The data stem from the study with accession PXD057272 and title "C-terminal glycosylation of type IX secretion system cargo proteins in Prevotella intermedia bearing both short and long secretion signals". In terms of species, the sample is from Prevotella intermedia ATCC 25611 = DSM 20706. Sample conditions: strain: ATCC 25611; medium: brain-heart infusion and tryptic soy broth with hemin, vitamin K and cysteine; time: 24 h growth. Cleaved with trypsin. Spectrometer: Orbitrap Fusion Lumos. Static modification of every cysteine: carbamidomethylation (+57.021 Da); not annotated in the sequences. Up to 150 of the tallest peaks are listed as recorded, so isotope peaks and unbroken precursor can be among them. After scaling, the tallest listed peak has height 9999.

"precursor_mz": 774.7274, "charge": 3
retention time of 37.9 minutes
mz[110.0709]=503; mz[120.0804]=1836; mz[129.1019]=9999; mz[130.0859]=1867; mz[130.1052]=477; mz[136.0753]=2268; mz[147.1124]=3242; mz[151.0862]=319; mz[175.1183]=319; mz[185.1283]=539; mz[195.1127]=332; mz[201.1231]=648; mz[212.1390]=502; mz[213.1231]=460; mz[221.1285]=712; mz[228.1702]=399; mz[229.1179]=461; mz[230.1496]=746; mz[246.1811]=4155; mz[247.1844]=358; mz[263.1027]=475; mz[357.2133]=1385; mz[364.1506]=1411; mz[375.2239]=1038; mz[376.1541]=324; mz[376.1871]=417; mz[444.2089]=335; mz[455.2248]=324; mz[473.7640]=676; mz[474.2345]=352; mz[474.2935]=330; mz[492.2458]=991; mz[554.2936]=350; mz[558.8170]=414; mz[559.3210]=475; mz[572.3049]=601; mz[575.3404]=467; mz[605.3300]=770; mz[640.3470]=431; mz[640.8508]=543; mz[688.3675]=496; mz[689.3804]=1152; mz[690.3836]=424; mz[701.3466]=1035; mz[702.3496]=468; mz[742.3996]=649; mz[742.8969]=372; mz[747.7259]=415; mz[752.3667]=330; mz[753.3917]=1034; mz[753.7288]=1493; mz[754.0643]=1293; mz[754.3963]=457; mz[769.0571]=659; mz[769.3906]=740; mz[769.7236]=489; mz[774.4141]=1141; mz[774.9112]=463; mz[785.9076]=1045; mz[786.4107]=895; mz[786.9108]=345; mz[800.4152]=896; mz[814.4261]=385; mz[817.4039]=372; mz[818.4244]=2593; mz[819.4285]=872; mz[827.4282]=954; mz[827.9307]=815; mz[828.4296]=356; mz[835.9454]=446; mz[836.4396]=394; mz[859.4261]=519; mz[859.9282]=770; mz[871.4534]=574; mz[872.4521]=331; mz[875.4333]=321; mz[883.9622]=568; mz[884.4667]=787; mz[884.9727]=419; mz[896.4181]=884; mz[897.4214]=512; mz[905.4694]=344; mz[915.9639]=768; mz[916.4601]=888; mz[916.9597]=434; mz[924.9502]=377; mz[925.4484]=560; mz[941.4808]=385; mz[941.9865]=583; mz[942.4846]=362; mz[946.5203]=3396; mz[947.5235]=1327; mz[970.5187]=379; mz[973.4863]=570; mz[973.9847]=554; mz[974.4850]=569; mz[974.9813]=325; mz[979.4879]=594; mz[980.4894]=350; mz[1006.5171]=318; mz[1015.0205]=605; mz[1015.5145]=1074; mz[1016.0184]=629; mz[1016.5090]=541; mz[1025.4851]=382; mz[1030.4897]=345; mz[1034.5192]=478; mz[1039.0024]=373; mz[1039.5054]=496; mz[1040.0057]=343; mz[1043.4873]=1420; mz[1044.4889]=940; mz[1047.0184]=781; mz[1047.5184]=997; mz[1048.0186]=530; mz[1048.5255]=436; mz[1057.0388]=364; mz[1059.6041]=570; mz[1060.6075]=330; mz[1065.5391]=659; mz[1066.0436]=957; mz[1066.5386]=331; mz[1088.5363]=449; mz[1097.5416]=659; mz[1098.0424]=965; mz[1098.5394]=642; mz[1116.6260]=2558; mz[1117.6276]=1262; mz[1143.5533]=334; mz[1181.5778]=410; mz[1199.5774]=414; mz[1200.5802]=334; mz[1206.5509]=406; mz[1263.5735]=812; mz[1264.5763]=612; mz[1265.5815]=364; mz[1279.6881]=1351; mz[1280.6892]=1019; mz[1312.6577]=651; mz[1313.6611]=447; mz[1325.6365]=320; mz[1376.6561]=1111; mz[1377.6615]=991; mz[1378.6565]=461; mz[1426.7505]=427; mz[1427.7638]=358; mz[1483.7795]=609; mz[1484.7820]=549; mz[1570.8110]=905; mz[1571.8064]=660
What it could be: {"KTFDLM(ox)SGFYGIKENTVEVK": "99%"}
Modifications: oxidation on M6 | Molecular formula: C105H164N24O33S | Precursor error: -0.4 ppm | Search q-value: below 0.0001
Peak assignments: {"120.0804": "immonium F", "129.1019": "y1-H2O", "130.0859": "y1-NH3", "130.1052": "y1-H2O M+1", "136.0753": "immonium Y", "147.1124": "y1", "201.1231": "TV internal", "212.1390": "b2-H2O", "213.1231": "b2-NH3", "228.1702": "y2-H2O", "229.1179": "DL internal", "230.1496": "b2", "246.1811": "y2", "247.1844": "y2 M+1", "263.1027": "FD internal", "357.2133": "y3-H2O", "364.1506": "TFD internal", "375.2239": "y3", "376.1541": "DLM(ox) internal", "376.1871": "FDL internal", "444.2089": "ENTV internal", "473.7640": "y8 2+", "474.2345": "b4-H2O", "474.2935": "y4", "492.2458": "b4", "558.8170": "y10 2+", "559.3210": "y10 2+ M+1", "575.3404": "y5", "605.3300": "b5", "640.3470": "y11 2+", "640.8508": "y11 2+ M+1", "688.3675": "b6-CH4SO", "689.3804": "y6", "690.3836": "y6 M+1", "742.3996": "y13 2+", "742.8969": "y13 2+ M+1", "752.3667": "b6", "753.3917": "prec-CH4SO 3+", "753.7288": "prec-CH4SO 3+ M+1", "754.0643": "prec-CH4SO 3+ M+2", "754.3963": "prec-CH4SO 3+ M+3", "769.0571": "prec-NH3 3+", "769.3906": "prec-NH3 3+ M+1", "769.7236": "prec-NH3 3+ M+2", "785.9076": "y14 2+", "786.4107": "y14 2+ M+1", "786.9108": "y14 2+ M+2", "800.4152": "y7-H2O", "817.4039": "b14 2+", "818.4244": "y7", "819.4285": "y7 M+1", "827.4282": "y15-CH4SO 2+", "827.9307": "y15-CH4SO 2+ M+1", "828.4296": "y15-CH4SO 2+ M+2", "859.4261": "y15 2+", "859.9282": "y15 2+ M+1", "896.4181": "b8", "897.4214": "b8 M+1", "915.9639": "y16 2+", "916.4601": "y16 2+ M+1", "916.9597": "y16 2+ M+2", "924.9502": "b16 2+", "925.4484": "b16 2+ M+1", "941.4808": "y17-CH4SO 2+", "941.9865": "y17-CH4SO 2+ M+1", "942.4846": "y17-CH4SO 2+ M+2", "946.5203": "y8", "947.5235": "y8 M+1", "973.4863": "y17 2+", "973.9847": "y17 2+ M+1", "974.4850": "y17 2+ M+2", "974.9813": "y17 2+ M+3", "979.4879": "b9-CH4SO", "980.4894": "b9-CH4SO M+1", "1015.0205": "y18-CH4SO 2+", "1015.5145": "y18-CH4SO 2+ M+1", "1016.0184": "y18-CH4SO 2+ M+2", "1025.4851": "b9-H2O", "1030.4897": "b18-NH3 2+", "1039.0024": "b18 2+", "1039.5054": "b18 2+ M+1", "1040.0057": "b18 2+ M+2", "1043.4873": "b9", "1044.4889": "b9 M+1", "1047.0184": "y18 2+", "1047.5184": "y18 2+ M+1", "1048.0186": "y18 2+ M+2", "1048.5255": "y18 2+ M+3", "1059.6041": "y9", "1060.6075": "y9 M+1", "1065.5391": "y19-CH4SO 2+", "1066.0436": "y19-CH4SO 2+ M+1", "1066.5386": "y19-CH4SO 2+ M+2", "1088.5363": "b19 2+", "1097.5416": "y19 2+", "1098.0424": "y19 2+ M+1", "1098.5394": "y19 2+ M+2", "1116.6260": "y10", "1117.6276": "y10 M+1", "1199.5774": "b11-CH4SO", "1200.5802": "b11-CH4SO M+1", "1206.5509": "b10", "1263.5735": "b11", "1264.5763": "b11 M+1", "1265.5815": "b11 M+2", "1279.6881": "y11", "1280.6892": "y11 M+1", "1312.6577": "b12-CH4SO", "1313.6611": "b12-CH4SO M+1", "1376.6561": "b12", "1377.6615": "b12 M+1", "1378.6565": "b12 M+2", "1426.7505": "y12", "1427.7638": "y12 M+1", "1483.7795": "y13", "1484.7820": "y13 M+1", "1570.8110": "y14", "1571.8064": "y14 M+1"}